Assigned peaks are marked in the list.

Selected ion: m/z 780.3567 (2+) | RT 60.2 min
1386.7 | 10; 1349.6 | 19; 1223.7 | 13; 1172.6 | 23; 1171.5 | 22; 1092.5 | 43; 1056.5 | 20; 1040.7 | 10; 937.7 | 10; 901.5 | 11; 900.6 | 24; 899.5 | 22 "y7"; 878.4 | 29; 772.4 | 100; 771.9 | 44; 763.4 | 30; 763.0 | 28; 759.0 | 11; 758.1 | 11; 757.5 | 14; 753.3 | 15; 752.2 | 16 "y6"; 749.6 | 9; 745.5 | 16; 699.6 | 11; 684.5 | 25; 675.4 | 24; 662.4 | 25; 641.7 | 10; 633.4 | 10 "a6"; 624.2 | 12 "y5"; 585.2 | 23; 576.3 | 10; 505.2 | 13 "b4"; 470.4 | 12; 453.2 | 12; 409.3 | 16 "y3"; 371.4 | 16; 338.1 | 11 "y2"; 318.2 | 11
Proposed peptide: FLEDGVM(ox)QNTAYR, probability 90%
PTMs: oxidation on M7
Monoisotopic mass: 1558.7086 Da
Precursor mass error: -6.2 ppm
Matched intensity: 13%
Bond coverage: 6 of 12
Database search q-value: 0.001
From protein: J domain-containing protein (AB1Y20_017346, A0AB34JP33)
Location: 220-232

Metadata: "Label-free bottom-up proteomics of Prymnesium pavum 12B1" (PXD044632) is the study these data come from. Organism: Prymnesium parvum. Experimental condition: strain: 12B1; material: lyophilized cell pellet; extract: tryptic peptides (urea/SDS lysate). The protease here was trypsin. Acquisition details: instrument Orbitrap Fusion, fragmentation CID. Fragment tolerance: 0.5 m/z.